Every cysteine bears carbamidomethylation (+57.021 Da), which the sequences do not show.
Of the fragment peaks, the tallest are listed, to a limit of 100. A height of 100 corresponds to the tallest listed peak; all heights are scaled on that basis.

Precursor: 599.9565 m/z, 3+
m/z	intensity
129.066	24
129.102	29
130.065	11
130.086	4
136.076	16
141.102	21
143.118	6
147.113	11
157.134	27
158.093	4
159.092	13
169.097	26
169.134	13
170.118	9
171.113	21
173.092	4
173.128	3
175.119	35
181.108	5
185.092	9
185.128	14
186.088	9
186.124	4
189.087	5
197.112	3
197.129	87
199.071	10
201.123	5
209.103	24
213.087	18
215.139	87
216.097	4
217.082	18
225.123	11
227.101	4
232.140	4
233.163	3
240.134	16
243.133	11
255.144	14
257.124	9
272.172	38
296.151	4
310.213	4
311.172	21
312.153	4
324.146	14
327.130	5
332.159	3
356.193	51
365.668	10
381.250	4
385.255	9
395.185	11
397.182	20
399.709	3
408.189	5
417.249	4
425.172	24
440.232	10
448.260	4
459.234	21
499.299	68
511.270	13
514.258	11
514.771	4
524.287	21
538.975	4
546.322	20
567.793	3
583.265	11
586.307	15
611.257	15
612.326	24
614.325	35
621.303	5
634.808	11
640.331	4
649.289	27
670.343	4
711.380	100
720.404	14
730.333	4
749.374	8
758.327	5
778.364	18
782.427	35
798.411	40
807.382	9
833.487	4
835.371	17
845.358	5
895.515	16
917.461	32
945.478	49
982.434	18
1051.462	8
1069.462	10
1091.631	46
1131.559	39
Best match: EISEAHWFSPDNLPR
Estimated confidence: almost certain, 99%
Other possibilities: none found
Mods: none; Chemical formula: C81H116N22O25; Precursor error: -0.3 ppm; Explained intensity: 50%; Bond coverage: 11 of 14; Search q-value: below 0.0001; Protein match: NAD-capped RNA hydrolase NudC (nudC, Q1DF24); Location: 238-252; Species: Myxococcus xanthus; Precursor neutral mass: 1796.848 Da; Stretches of unproven order: E1-I2, S3-A5
Peaks accounted for:
mz,ion
158.093,y1-17
159.092,immonium W
173.128,internal IS-28
175.119,y1
181.108,internal AH-28
185.092,internal SP
189.087,internal SE-28
199.071,internal SE-18
201.123,internal IS
209.103,internal AH
213.087,internal PD
215.139,a2
217.082,internal SE
225.123,b2-18
243.133,b2
255.144,y2-17
272.172,y2
296.151,internal HW-28
312.153,b3-18
324.146,internal HW
327.130,internal PDN
332.159,internal FSP
356.193,y6(2+)
385.255,y3
395.185,internal AHW
399.709,y7(2+)
499.299,y4
614.325,y5
634.808,y10(2+)
649.289,b6-18
711.380,y6
778.364,y13(2+)
798.411,y7
835.371,b7-18
945.478,y8
982.434,b8-18
1131.559,y9
Another precursor seems to contribute: ALPAAANVPVIAVTAHAGR (3+, m/z 600.35): b2 185.128, y2 232.140, y5 511.270, y6 612.326, y8 782.427, y9 895.515, y11 1091.631

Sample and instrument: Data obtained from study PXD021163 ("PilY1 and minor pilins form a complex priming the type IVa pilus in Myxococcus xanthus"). The analysed material came from Myxococcus xanthus DK 1622. Experimental condition: strain: DK1622 derivative. Protease used: trypsin. Instrument for these spectra: Q Exactive.